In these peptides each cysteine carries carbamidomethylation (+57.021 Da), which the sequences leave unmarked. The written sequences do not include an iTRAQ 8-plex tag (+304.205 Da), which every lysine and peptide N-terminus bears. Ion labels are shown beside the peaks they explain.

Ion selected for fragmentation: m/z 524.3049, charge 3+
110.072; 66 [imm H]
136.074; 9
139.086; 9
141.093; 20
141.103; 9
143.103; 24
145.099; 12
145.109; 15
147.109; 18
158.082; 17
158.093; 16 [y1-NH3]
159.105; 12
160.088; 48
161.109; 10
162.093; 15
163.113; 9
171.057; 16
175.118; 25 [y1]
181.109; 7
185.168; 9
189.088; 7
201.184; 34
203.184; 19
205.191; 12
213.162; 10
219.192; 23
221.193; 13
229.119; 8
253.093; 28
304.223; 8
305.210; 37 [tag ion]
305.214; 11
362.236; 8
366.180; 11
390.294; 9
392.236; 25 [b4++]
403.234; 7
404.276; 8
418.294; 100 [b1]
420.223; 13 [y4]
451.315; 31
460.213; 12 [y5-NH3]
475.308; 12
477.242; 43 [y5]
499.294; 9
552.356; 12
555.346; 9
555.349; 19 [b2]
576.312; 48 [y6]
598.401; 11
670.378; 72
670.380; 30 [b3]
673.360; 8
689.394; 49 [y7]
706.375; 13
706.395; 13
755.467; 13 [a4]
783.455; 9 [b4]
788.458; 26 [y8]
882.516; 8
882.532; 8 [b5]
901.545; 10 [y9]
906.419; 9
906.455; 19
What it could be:
* IHDLVLVGGSTR | 0.55
* IHDIVLVGGSTR | 0.35
Measured neutral mass: 1569.893 Da

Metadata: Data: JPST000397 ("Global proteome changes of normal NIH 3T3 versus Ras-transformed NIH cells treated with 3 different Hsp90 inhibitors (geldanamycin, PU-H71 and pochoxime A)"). Sample source (organism): Mus musculus. Sample conditions: material: cultured fibroblast cells; time: 24 h treatment; medium: DMEM with 10% fetal bovine serum; mixed in run: normal NIH-3T3 and Ras-transformed NIH-3T3 cells treated with vehicle (DMSO), geldanamycin, PU-H71 or pochoxime A. Protein digestion was performed with trypsin. The mass spectrometer used for acquisition was TripleTOF 5600.